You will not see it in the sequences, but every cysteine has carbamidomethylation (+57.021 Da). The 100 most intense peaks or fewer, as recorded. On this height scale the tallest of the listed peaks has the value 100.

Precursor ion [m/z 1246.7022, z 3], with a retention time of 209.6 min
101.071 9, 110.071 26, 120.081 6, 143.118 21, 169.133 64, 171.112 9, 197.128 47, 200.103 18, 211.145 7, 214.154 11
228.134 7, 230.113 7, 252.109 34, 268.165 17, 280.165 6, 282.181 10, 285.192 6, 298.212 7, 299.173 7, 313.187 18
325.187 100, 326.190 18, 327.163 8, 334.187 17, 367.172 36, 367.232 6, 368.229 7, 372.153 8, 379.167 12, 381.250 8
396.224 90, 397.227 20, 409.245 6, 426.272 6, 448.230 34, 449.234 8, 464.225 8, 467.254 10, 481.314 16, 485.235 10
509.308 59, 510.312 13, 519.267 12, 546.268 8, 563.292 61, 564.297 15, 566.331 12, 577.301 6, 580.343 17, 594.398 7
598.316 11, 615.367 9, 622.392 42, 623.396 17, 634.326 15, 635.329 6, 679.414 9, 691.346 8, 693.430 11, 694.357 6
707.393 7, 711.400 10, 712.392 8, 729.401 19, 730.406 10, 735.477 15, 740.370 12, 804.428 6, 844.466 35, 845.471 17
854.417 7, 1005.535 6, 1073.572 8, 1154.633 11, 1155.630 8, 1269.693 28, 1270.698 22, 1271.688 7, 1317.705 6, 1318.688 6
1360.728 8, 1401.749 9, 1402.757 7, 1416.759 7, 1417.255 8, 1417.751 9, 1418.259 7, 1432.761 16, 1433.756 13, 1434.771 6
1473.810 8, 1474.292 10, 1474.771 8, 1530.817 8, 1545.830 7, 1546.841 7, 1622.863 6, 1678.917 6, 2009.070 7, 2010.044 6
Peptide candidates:
1. AVPVQALLLNQELLLNPTHQIYPVTQPLAPVHNP, 99%
Formula: C173H277N45O47; From protein: Beta-casein (CSN2, P05814); Location: 190-223; Organism: Homo sapiens; Precursor neutral mass: 3737.085 Da
Fragment matches: 101.071 -> Q immonium | 110.071 -> H immonium | 143.118 -> a2 | 171.112 -> b2 | 230.113 -> y2 | 268.165 -> b3 | 282.181 -> PLA internal | 298.212 -> ALL internal | 299.173 -> VQA internal | 313.187 -> QAL internal | 325.187 -> PVQ internal | 326.190 -> PVQ internal iso1 | 327.163 -> TQP internal | 334.187 -> PVH internal | 367.172 -> y3 | 367.232 -> b4 | 372.153 -> NQE internal | 381.250 -> LAPV internal | 396.224 -> PVQA internal | 397.227 -> PVQA internal iso1 | 426.272 -> QALL internal | 448.230 -> y4-H2O | 449.234 -> y4-H2O iso1 | 464.225 -> PTHQ internal | 485.235 -> LNQE internal | 509.308 -> PVQAL internal | 510.312 -> PVQAL internal iso1 | 546.268 -> y5-NH3 | 563.292 -> y5 | 564.297 -> y5 iso1 | 566.331 -> b6 | 622.392 -> PVQALL internal | 623.396 -> PVQALL internal iso1 | 634.326 -> y6 | 635.329 -> y6 iso1 | 679.414 -> b7 | 740.370 -> PTHQIY internal | 844.466 -> y8 | 845.471 -> y8 iso1 | 1073.572 -> y10 | 1154.633 -> y11-H2O | 1155.630 -> y11-H2O iso1 | 1269.693 -> y12 | 1270.698 -> y12 iso1 | 1432.761 -> y13 | 1433.756 -> y13 iso1 | 1434.771 -> y13 iso2 | 1473.810 -> y26 2+ | 1545.830 -> y14 | 1546.841 -> y14 iso1 | 2009.070 -> y18

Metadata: Taxonomy: Homo sapiens. Conditions of this sample: material: breast tumour tissue (FFPE) spiked with super-SILAC mix. For these spectra the fragmentation method was HCD.